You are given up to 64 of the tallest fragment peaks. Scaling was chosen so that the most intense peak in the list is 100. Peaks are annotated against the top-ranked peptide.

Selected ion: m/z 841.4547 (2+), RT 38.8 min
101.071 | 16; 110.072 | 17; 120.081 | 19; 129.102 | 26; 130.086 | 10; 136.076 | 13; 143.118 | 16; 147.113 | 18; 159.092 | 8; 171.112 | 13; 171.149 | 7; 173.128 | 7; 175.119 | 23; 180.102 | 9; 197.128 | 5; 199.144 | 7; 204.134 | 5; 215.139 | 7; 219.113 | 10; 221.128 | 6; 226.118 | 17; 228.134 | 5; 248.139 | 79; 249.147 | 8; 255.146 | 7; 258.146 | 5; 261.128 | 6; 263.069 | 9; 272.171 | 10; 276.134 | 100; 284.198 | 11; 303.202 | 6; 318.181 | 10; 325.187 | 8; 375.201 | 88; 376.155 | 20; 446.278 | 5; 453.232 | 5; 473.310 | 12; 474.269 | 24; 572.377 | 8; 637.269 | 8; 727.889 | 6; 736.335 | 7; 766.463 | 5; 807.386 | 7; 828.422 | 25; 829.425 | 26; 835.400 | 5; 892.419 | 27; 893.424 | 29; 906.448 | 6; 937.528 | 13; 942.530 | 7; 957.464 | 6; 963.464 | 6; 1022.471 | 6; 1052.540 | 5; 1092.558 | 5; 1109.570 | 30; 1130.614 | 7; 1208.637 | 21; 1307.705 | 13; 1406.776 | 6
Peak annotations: 147.113 = y1 +K, 303.202 = y3 +GV, 473.310 = y5 +GL, 572.377 = y6 +V, 766.463 = y8 +GH, 937.528 = y10 +GN, 1052.540 = y11 +D, 1109.570 = y12 +G, 1208.637 = y13 +V, 1307.705 = y14 +V, 1406.776 = y15 +V, 276.134 = b2 +(cam)-AF, 375.201 = b3 +V, 474.269 = b4 +V, 129.102 = y1-H2O, 130.086 = y1-NH3, 101.071 = a1, 248.139 = a2, 446.278 = a4, 143.118 = GL-CO internal, 171.112 = GL internal, 171.149 = VV-CO internal, 199.144 = VV internal, 228.134 = GLG internal, 110.072 = imm H, 120.081 = imm F
Candidates, best first:
1. (cam)-AFVVVGDGNGHVGLGVK 0.70

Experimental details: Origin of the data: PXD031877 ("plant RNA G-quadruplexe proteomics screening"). The biological source of the sample is Arabidopsis thaliana. Proteomics screen to find RNA G-quadruplex (rG4) binding proteins in Arabidopsis thaliana. Biotinylated rG4 bait or single-stranded RNA (for comparison) was used to pull down proteins from seedling lysate, with two biological repeats per bait. Experimental condition: material: 7-day-old seedling lysate. The sample was digested using trypsin. Recorded on Q Exactive HF-X.